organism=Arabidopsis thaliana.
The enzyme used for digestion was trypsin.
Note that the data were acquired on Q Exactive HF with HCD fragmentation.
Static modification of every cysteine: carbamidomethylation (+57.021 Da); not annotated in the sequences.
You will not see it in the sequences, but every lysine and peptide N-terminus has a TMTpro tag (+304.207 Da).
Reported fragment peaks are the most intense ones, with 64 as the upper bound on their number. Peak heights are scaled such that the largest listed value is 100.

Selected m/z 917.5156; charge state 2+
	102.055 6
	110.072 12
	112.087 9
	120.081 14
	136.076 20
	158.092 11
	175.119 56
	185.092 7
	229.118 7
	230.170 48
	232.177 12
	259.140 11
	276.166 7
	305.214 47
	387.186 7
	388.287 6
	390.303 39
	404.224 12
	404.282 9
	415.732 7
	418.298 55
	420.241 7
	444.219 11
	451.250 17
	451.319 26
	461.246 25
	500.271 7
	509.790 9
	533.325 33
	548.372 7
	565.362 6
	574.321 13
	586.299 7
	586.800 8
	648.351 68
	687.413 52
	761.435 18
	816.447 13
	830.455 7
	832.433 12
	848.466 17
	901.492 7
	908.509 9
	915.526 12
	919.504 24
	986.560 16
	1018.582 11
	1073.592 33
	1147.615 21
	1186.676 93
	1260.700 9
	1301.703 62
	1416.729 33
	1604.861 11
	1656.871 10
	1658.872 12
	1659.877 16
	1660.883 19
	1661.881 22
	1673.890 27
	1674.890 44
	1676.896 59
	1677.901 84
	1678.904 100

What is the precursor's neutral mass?
The m/z less the proton mass (1.00728), all multiplied by 2, is 1833.017 Da.

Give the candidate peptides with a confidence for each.
IDDISAVELIGGATR
Confidence in the match: 99%
Also possible: n/a

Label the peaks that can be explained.
Imm-E at 102.06; Imm-R-NH3 at 112.09; y1-NH3 at 158.09; y1 at 175.12; internal DI at 229.12; y2-NH3 at 259.14; y2 at 276.17; intact tag at 305.21; internal DISA at 387.19; a1 at 390.30; y4 at 404.22; b1 at 418.30; y5-NH3 at 444.22; y5 at 461.25; b2 at 533.33; b3 at 648.35; y7 at 687.41; b4 at 761.44; b5-H2O at 830.46; b5 at 848.47; b6-H2O at 901.49; precursor-H2O++ at 908.51; y9 at 915.53; b6 at 919.50; y10 at 986.56; y11 at 1073.59; b8 at 1147.62; y12 at 1186.68; b9 at 1260.70; y13 at 1301.70; y14 at 1416.73

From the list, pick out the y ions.
y1, y2, y4, y5, y7, y9, y10, y11, y12, y13 and y14.

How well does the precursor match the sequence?
The calculated m/z comes out at 917.5157, for an error of -0.1 ppm.